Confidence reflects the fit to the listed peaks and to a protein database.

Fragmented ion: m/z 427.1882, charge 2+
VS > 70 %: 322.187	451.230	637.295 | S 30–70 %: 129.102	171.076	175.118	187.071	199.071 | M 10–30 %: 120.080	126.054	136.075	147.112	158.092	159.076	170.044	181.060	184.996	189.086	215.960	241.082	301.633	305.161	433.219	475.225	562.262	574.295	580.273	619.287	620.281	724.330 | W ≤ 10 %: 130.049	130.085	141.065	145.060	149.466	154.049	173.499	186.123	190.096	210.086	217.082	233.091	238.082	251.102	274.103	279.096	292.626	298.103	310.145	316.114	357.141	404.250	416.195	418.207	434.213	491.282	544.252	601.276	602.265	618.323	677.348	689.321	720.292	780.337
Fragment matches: 175.118 -> y1 | 322.187 -> y2 | 451.230 -> y3 | 580.273 -> y4 | 637.295 -> y5 | 724.330 -> y6 | 217.082 -> b2 | 274.103 -> b3 | 158.092 -> y1-NH3 | 305.161 -> y2-NH3 | 433.219 -> y3-H2O | 562.262 -> y4-H2O | 619.287 -> y5-H2O | 310.145 -> y5-H2O²⁺ | 199.071 -> b2-H2O | 189.086 -> a2 | 145.060 -> int. SG | 159.076 -> int. GE-CO | 187.071 -> int. GE | 298.103 -> int. GEE-H2O | 316.114 -> int. GEE | 120.080 -> immonium F
Suggested sequence: ESGEEFR (secure, 99%)
Modified residues: none; Molecular formula: C35H52N10O15; Precursor error: +0.6 ppm; Share of listed intensity explained: 59%; Bonds covered: 6 of 6; Source protein: Alpha-2-macroglobulin receptor-associated protein (Lrpap1, P55302); Position in protein: 52-58; Protein's organism: Mus musculus; Neutral mass: 852.362 Da; Stretches of unproven order: none
Another precursor seems to contribute: KMDETDASSAVK (3+, m/z 427.87): 147.112 -> y1 | 404.250 -> y4 | 491.282 -> y5 | 677.348 -> y7 | 720.292 -> b6

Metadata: The sample was prepared from Mus musculus. Enzyme used for proteolysis: trypsin. Mass spectrometer: Orbitrap Fusion Lumos. Fragmentation method: HCD.